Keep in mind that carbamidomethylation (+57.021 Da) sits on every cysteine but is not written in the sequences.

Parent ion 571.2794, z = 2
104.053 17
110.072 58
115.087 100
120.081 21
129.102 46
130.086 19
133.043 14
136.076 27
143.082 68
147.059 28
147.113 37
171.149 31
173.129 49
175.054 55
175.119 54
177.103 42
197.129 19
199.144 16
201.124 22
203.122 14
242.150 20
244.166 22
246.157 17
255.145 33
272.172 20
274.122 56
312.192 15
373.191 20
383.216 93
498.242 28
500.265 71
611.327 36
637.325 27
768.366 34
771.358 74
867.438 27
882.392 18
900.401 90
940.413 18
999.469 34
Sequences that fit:
- [+43.0058]-VVECLDHAR, 99%
Modifications: carbamylation on the N-terminus | Theoretical neutral mass: 1140.5346 Da | Error: +8.5 ppm | Intensity explained: 51% | Backbone bonds with an ion: 8 of 8 | Source protein: Dual specificity protein kinase CLK3 (CLK3, P49761) | Protein's organism: Homo sapiens | Observed mass: 1140.544 Da | Residues the ladder does not order: none
What each peak is: 110.072 imm. H; 115.087 a1; 133.043 imm. C(cam); 143.082 b1; 175.119 y1; 242.150 b2; 246.157 y2; 274.122 CL internal; 383.216 y3; 498.242 y4; 611.327 y5; 771.358 y6; 882.392 y7-H2O; 900.401 y7; 999.469 y8

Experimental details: Taxonomy: Homo sapiens. Sample conditions: clinical group: histologically normal; time: adult; material: CD4+ T cells; extract: basic reversed-phase peptide fractionation; method: basic reversed-phase fractionation, LTQ Orbitrap Velos; fraction: 20. The enzyme used for digestion was trypsin. Frag. method: HCD.